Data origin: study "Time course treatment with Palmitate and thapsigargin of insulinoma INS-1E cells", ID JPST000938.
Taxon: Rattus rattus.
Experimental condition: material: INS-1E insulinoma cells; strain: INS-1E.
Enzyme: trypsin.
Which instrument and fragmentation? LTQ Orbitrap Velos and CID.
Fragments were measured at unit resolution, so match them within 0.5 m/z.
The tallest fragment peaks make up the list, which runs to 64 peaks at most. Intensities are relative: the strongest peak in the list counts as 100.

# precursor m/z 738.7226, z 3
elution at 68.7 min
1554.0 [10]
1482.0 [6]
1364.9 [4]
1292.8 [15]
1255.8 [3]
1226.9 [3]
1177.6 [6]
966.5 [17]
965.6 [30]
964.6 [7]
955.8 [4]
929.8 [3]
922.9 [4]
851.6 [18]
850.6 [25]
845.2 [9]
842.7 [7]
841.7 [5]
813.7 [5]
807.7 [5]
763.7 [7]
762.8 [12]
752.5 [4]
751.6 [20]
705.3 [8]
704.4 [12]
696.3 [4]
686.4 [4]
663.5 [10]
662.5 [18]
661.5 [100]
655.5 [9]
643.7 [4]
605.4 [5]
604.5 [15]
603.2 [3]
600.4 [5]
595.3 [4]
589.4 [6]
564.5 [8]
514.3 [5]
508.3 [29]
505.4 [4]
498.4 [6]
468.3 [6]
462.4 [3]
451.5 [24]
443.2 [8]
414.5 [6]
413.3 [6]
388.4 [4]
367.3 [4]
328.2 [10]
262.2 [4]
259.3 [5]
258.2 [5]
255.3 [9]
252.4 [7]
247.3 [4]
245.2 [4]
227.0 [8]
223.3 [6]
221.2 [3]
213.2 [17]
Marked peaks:
m/z 451.5: y1
m/z 564.5: y2
m/z 661.5: y3
m/z 762.8: y4
m/z 1364.9: y9
m/z 841.7: y12 2+
m/z 604.5: b3
m/z 751.6: b4
m/z 850.6: b5
m/z 965.6: b6
m/z 1177.6: b8
m/z 589.4: b8 2+
m/z 1292.8: b9
m/z 1554.0: b11
m/z 505.4: a2
m/z 605.4: b3 13C
m/z 662.5: y3 13C
m/z 752.5: b4 13C
m/z 763.7: y4 13C
m/z 966.5: b6 13C
Call: [+304.2054]-DLAFVDPDDC[+57.0215]TPLK[+304.2054] (firm)
Modifications: an iTRAQ 8-plex tag on the N-terminus, carbamidomethylation on C10 and an iTRAQ 8-plex tag on K14
Theoretical neutral mass: 2213.1499 Da
Bonds covered: 11 of 13
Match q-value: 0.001
Observed mass: 2213.146 Da